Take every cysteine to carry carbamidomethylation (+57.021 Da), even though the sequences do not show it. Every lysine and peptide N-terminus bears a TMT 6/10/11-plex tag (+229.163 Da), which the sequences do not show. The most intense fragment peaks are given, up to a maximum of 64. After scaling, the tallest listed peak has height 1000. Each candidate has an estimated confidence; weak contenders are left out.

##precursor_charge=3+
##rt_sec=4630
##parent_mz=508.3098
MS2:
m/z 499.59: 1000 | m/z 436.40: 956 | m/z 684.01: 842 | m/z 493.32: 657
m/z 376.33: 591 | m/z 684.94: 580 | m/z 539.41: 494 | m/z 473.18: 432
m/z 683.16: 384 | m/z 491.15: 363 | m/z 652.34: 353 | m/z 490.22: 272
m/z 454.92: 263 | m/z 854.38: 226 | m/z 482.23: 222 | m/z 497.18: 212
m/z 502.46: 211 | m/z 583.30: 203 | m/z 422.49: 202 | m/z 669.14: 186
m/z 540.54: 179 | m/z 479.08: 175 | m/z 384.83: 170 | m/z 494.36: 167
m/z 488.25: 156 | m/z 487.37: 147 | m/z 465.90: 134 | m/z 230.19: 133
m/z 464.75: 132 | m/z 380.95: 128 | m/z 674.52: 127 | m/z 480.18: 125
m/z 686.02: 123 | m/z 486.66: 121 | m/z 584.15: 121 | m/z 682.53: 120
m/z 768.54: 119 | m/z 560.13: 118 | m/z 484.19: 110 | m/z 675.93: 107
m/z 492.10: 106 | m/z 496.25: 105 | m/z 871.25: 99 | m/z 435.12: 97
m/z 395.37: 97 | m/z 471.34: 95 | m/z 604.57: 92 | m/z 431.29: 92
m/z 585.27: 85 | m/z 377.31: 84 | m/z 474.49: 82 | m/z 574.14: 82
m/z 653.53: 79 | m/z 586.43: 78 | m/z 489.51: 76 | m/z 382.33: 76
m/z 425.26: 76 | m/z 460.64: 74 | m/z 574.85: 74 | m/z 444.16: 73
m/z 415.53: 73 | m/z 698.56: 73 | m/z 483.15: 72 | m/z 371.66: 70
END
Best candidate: RIWGELYK (99%)
Elemental formula: C67[13C]8H117N15[15N]2O16
Bond coverage: 5 of 7
Protein match: Nucleolar GTP-binding protein 2 (GNL2, Q13823)
Residues: 205-212
Observed mass: 1521.908 Da
Fragment ions: {"376.33": "y1", "539.41": "y2", "652.34": "y3", "499.59": "b2", "371.66": "b4^2", "436.40": "b5^2", "382.33": "y4-H2O^2", "471.34": "a2", "502.46": "parent-H2O^3", "377.31": "y1 13C", "540.54": "y2 13C", "653.53": "y3 13C"}

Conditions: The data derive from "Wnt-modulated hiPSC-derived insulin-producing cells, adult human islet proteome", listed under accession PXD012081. In terms of species, the sample is from Homo sapiens. Experimental condition: run type: fraction series; material: hiPSC-derived pancreatic endocrine cells and adult pancreatic islets (mixed in TMT pool); extract: basic pH reversed-phase peptide fraction. The peptides result from digestion with trypsin. Which instrument and fragmentation? Orbitrap Fusion and CID. Expect fragment mass errors of up to 0.5 m/z.